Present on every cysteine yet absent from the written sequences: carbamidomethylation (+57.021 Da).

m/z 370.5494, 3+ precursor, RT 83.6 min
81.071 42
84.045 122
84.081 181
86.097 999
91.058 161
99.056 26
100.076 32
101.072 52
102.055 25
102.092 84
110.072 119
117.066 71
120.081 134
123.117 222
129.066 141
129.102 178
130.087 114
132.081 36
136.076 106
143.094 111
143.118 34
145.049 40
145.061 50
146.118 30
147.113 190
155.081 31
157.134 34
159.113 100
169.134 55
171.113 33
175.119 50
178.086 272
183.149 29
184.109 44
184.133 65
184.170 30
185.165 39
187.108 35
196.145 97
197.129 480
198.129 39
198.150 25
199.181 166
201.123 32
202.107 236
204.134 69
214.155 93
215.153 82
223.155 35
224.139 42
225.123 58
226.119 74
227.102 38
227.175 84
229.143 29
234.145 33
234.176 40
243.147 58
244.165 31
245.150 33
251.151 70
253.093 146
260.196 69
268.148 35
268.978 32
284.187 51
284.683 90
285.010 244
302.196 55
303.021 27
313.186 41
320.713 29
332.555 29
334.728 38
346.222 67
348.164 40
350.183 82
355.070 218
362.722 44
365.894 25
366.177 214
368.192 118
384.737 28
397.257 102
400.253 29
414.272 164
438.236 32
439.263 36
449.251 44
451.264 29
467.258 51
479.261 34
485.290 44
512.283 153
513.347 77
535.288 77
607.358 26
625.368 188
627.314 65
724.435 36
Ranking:
#1 QIGSVLDHLK (prob. 99%)
Calculated monoisotopic mass: 1108.6241 Da
Precursor mass error: +2.1 ppm
Matched intensity: 36%
Bond coverage: 6 of 9
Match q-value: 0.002
Observed mass: 1108.626 Da
Explained peaks: imm. Q-17 at 84.045, imm. K-17 at 84.081, imm. L/I at 86.097, a1 at 101.072, imm. H at 110.072, y1-18 at 129.102, y1-17 at 130.087, y1 at 147.113, a2 at 214.155, b2-18 at 224.139, b2-17 at 225.123, y2 at 260.196, y5^2 at 313.186, y6^2 at 362.722, internal-LDH at 366.177, b4-18 at 368.192, y3 at 397.257, b5-18 at 467.258, internal-LDHL at 479.261, y4 at 512.283, y5-18 at 607.358, y5 at 625.368, y6 at 724.435

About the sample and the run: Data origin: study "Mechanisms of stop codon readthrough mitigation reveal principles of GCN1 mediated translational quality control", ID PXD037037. The study's record names Caenorhabditis elegans and Homo sapiens. Enzymatic digestion was performed using trypsin. Instrument: Q Exactive HF, HCD.